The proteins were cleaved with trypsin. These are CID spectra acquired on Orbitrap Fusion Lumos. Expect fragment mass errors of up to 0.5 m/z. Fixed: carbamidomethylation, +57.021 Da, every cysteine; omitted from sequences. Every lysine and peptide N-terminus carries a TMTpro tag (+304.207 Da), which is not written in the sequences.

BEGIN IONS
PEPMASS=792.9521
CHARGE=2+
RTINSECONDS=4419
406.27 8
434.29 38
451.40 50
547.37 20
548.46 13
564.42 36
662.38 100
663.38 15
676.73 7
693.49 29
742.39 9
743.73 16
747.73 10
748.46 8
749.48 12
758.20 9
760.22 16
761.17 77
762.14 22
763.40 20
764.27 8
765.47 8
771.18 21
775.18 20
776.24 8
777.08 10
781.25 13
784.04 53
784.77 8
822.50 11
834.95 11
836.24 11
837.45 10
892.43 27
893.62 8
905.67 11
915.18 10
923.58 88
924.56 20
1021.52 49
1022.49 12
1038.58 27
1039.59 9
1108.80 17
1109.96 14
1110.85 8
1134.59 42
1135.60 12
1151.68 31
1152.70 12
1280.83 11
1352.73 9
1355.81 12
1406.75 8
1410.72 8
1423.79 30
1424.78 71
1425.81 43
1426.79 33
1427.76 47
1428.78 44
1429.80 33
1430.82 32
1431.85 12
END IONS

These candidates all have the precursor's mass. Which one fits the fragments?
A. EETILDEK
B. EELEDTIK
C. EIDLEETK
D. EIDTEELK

D (EIDTEELK). Matched b and y ion counts: 6 for A, 8 for B, 9 for C and 14 for D.

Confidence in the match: secure, 99%
Ions assigned: 662.38 b3, 923.58 y5, 784.04 p-H2O²⁺, 451.40 y1, 1021.52 b6, 1134.59 b7, 434.29 b1, 564.42 y2, 1151.68 y7, 693.49 y3, 892.43 b5, 1038.58 y6, 924.56 y5 isotope, 547.37 b2, 763.40 b4, 663.38 b3 isotope, 1152.70 y7 isotope, 1135.60 b7 isotope, 1022.49 b6 isotope, 822.50 y4, 1039.59 y6 isotope, 764.27 b4 isotope, 406.27 a1, 893.62 b5 isotope